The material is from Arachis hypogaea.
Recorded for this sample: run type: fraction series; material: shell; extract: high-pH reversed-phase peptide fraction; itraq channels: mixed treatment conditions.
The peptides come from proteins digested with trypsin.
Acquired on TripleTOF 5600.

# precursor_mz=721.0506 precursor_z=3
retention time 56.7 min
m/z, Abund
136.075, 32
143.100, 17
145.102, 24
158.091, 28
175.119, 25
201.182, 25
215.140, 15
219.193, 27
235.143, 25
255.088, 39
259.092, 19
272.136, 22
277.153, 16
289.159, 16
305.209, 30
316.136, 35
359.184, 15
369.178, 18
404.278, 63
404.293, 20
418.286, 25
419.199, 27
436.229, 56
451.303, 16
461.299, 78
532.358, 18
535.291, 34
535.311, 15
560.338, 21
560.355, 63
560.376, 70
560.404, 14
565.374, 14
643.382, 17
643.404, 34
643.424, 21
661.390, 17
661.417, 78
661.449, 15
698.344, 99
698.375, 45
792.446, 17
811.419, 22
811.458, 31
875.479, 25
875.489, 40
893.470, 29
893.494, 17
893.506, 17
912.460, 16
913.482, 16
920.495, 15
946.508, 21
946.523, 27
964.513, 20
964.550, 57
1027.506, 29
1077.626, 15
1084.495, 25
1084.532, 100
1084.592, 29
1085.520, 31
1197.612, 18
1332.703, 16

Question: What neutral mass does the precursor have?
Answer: 2160.130 Da, calculated as (m/z − 1.00728) × 3.

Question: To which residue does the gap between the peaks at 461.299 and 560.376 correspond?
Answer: Measured gap 99.077 versus residue mass 99.068: a match to valine (V).

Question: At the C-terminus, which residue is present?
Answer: Arginine [R].

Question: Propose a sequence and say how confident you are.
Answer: [iTRAQ8plex]-VGVTMTAIGDTIYVFGGR
Confidence: secure, 99%

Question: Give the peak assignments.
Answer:
136.075,imm Y
158.091,y1-NH3
175.119,y1
215.140,TI internal
272.136,y3-NH3
277.153,IY internal
289.159,y3
404.278,b1
419.199,y4-NH3
436.229,y4
461.299,b2
535.291,y5
560.376,b3
643.404,b4-H2O
661.417,b4
698.375,y6
792.446,b5
811.458,y7
875.489,b6-H2O
893.506,b6
946.523,b7-H2O
964.550,b7
1027.506,y9
1077.626,b8
1084.532,y10
1197.612,y11
1332.703,b11-H2O

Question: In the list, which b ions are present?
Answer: b1, b2, b3, b4, b5, b6, b7 and b8.

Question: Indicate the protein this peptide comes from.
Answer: Nitrile-specifier protein (Ahy_B04g068970, A0A444ZBG5), residues 74 to 91.

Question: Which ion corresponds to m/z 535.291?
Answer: The peak at m/z 535.291 belongs to y5, i.e. the last 5 residues (VFGGR), charge 1+.